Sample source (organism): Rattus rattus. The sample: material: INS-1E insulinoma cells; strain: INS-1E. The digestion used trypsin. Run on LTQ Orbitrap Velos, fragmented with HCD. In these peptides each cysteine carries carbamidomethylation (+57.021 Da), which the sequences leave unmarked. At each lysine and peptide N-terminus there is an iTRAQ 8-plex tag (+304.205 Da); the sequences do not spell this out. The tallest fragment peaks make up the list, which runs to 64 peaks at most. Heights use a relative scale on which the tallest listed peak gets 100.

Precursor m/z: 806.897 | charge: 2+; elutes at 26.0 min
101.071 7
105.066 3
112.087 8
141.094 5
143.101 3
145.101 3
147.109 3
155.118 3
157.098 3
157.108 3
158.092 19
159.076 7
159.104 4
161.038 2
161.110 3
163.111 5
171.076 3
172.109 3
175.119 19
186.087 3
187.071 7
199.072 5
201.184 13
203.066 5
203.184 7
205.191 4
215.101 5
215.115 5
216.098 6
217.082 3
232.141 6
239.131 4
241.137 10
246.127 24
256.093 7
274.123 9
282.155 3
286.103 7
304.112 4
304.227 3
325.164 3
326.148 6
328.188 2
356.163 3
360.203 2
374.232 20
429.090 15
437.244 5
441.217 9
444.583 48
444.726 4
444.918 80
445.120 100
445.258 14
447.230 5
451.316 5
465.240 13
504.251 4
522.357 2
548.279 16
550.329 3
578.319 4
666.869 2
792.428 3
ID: CLVDASDTSQGR (prob. 99%)
Mods: only the fixed ones; Molecular formula: C57[13C]7H109N20[15N]O25S; Monoisotopic mass: 1611.7829 Da; Share of listed intensity explained: 19%; Residues the ladder does not order: V3-D4, A5-D7
Ion assignments:
| m/z | ion |
|---|---|
| 101.071 | imm(Q) |
| 112.087 | imm(R-NH3) |
| 157.108 | y1-H2O |
| 158.092 | y1-NH3 |
| 175.119 | y1 |
| 215.115 | y2-NH3 |
| 232.141 | y2 |
| 360.203 | y3 |
| 437.244 | a1 |
| 447.230 | y4 |
| 465.240 | b1 |
| 548.279 | y5 |
| 550.329 | a2 |
| 578.319 | b2 |
| 792.428 | b4 |